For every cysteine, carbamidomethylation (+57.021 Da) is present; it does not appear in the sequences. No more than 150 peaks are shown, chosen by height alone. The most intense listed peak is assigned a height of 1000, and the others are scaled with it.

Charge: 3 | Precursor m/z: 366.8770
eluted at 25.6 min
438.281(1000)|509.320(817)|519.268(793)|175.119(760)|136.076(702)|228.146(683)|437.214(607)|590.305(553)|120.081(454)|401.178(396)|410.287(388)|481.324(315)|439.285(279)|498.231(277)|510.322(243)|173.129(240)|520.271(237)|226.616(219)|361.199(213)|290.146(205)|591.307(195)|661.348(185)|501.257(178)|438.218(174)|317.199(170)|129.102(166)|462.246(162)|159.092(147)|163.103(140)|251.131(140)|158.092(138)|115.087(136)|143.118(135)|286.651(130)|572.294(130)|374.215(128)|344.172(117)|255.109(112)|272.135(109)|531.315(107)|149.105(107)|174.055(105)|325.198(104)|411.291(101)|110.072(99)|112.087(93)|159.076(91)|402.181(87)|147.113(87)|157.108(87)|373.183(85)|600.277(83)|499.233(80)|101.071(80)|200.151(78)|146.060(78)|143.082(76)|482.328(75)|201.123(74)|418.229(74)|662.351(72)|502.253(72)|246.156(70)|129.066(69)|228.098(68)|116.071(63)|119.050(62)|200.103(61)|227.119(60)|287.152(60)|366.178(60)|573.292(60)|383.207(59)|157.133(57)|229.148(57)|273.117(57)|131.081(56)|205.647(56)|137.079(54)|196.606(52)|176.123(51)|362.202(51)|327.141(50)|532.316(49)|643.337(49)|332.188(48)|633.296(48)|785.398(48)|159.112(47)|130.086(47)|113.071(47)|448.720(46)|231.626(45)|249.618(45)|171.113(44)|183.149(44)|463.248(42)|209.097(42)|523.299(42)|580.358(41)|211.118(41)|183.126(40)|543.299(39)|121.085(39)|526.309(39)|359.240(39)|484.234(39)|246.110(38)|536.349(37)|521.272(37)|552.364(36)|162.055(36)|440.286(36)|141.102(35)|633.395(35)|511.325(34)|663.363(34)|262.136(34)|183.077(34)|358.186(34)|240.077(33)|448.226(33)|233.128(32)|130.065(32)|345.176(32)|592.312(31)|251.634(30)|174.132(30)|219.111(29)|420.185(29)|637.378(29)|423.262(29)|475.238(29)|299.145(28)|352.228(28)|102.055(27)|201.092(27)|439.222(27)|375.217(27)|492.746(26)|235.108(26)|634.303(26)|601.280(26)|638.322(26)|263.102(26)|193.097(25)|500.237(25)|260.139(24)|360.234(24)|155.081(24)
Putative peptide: RAPLAAGTWR (99%)
Formula: C49H79N17O12
Error: -0.2 ppm
Intensity explained: 56%
Source protein: Melanoma-associated antigen D1 (MAGED1, Q9Y5V3)
Organism: Homo sapiens
Neutral mass: 1097.609 Da
Assignments:
101.071: int(AG-CO)
112.087: imm R-NH3
115.087: int(AA-CO)
129.066: int(AG)
131.081: int(GT-CO)
143.082: int(AA)
157.108: y1-H2O
158.092: y1-NH3
159.076: int(GT)
159.092: imm W
163.103: b3^2
175.119: y1
176.123: y1 iso1
200.103: int(AAG)
200.151: a2
211.118: b2-NH3
228.146: b2
229.148: b2 iso1
231.626: y3^2
246.156: b5-H2O^2
251.131: y4-H2O^2
251.634: y4-H2O^2 iso1
260.139: y4^2
286.651: y5-H2O^2
287.152: y5-H2O^2 iso1
325.198: b3
344.172: y2-NH3
345.176: y2-NH3 iso1
361.199: y2
362.202: y2 iso1
410.287: a4
411.291: a4 iso1
438.281: b4
439.285: b4 iso1
440.286: b4 iso2
462.246: y3
463.248: y3 iso1
481.324: a5
482.328: a5 iso1
501.257: y4-H2O
509.320: b5
510.322: b5 iso1
511.325: b5 iso2
519.268: y4
520.271: y4 iso1
521.272: y4 iso2
552.364: a6
572.294: y5-H2O
573.292: y5-H2O iso1
580.358: b6
590.305: y5
591.307: y5 iso1
592.312: y5 iso2
637.378: b7
643.337: y6-H2O
661.348: y6
662.351: y6 iso1

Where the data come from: Taxon: Homo sapiens. Conditions of this sample: strain: HEK293T; medium: DMEM with 10% fetal calf serum and 2 mM glutamine; method: Q Exactive, HCD, label-free. Protease for the digest: trypsin. Note that fragmentation was by HCD.